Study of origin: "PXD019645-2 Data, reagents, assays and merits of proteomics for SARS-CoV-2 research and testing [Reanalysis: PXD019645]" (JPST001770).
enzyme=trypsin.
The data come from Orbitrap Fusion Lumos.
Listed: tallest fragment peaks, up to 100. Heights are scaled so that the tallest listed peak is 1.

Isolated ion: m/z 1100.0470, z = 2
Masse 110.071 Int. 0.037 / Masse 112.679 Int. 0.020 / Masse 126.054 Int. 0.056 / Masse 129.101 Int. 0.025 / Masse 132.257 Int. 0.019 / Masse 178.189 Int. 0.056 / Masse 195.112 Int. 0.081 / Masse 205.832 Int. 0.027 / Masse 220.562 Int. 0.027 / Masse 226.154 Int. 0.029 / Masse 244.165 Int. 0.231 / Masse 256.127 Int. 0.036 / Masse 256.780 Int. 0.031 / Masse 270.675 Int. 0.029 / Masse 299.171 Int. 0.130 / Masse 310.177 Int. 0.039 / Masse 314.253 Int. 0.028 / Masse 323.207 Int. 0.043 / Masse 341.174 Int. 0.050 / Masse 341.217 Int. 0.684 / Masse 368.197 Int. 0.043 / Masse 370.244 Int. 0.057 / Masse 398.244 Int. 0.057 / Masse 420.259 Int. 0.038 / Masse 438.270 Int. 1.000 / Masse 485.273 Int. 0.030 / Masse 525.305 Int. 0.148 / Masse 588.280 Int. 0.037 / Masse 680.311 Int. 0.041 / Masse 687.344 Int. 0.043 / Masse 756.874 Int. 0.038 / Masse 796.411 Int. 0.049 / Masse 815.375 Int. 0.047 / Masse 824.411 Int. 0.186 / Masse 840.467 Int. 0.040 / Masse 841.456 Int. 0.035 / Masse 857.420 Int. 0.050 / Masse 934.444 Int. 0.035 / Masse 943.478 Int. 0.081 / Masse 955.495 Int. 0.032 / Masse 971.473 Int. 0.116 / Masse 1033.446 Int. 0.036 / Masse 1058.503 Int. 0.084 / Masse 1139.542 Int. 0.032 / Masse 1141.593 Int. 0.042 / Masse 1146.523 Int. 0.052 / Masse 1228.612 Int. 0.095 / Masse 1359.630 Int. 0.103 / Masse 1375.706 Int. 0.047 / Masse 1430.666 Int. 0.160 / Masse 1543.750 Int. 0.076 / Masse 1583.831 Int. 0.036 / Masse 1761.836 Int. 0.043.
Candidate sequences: {"AAVGVSMAHFSVSDALMSPPPK": "near certain"}
PTMs: none
Backbone bonds with an ion: 15 of 21
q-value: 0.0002
Observed mass: 2198.079 Da
Residues the ladder does not order: A1-G4, M7-A8, V12-S13, P21-K22
Identified fragments: H immonium at 110.071; y1-H2O at 129.101; int. PP at 195.112; y2-H2O at 226.154; y2 at 244.165; b4 at 299.171; y3-H2O at 323.207; y3 at 341.217; a5 at 370.244; b5 at 398.244; y4-H2O at 420.259; y4 at 438.270; b6 at 485.273; y5 at 525.305; b14^2+ at 680.311; b8 at 687.344; y14^2+ at 756.874; a9 at 796.411; b9 at 824.411; y8 at 840.467; a10 at 943.478; y9 at 955.495; b10 at 971.473; b11 at 1058.503; y11 at 1141.593; y12 at 1228.612; b14 at 1359.630; y13 at 1375.706; b15 at 1430.666; b16 at 1543.750; b18 at 1761.836